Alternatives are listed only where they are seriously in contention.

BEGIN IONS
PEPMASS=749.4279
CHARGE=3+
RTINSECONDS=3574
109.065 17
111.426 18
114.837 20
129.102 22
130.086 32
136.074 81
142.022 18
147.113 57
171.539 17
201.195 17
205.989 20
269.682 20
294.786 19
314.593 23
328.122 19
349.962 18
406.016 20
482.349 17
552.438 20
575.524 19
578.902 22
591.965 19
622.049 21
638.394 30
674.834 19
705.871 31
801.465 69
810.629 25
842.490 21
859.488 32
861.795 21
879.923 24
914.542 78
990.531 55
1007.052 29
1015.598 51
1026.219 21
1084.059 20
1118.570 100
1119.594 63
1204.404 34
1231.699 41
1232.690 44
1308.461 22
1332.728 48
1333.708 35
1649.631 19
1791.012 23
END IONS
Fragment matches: 1118.570: y8, 136.074: Y immonium, 914.542: b8, 801.465: b7, 147.113: y1, 990.531: y7, 1015.598: b9, 1332.728: y10, 859.488: y6, 130.086: y1-NH3, 638.394: b6, 129.102: y1-H2O
Best match: ISRLPAYLTIQMVRFFYK
ID confidence: 0.90
Molecular formula: C108H168N26O24S
Cleavages seen: 8 of 17
Precursor neutral mass: 2245.262 Da
Residues whose order the peaks leave open: I1-A6, V13-Y17

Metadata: The sample is from Homo sapiens. Protease used: trypsin. Which fragmentation method? HCD.